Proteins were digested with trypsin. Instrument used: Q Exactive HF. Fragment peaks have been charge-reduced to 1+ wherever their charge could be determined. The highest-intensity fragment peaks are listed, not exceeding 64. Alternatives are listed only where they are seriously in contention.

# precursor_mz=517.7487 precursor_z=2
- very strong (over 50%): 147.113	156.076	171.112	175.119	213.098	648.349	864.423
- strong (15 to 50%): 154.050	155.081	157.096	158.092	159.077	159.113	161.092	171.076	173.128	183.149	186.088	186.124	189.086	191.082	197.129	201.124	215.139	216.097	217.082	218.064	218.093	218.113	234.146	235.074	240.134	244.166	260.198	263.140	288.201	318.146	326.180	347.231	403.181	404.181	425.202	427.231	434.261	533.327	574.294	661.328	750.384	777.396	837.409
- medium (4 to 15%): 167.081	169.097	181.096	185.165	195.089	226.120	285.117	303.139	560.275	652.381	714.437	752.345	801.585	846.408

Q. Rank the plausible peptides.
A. STNASFTLGH (confidence 0.99)

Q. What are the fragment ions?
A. {"156.076": "y(1)", "213.098": "y(2)", "326.180": "y(3)", "427.231": "y(4)", "574.294": "y(5)", "661.328": "y(6)", "846.408": "y(8)", "189.086": "b(2)", "195.089": "y(2)-18", "171.076": "b(2)-18", "285.117": "b(3)-18", "161.092": "a(2)"}

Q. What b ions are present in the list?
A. b2.

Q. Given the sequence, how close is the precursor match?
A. The mass error is 0.0 ppm, as the calculated m/z is 517.7487.

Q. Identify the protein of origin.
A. Zinc finger protein 281 (ZNF281, Q9Y2X9), residues 679 to 688.

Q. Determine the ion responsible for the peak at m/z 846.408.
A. The peak at m/z 846.408 belongs to y(8), i.e. the last 8 residues (NASFTLGH), charge 1+.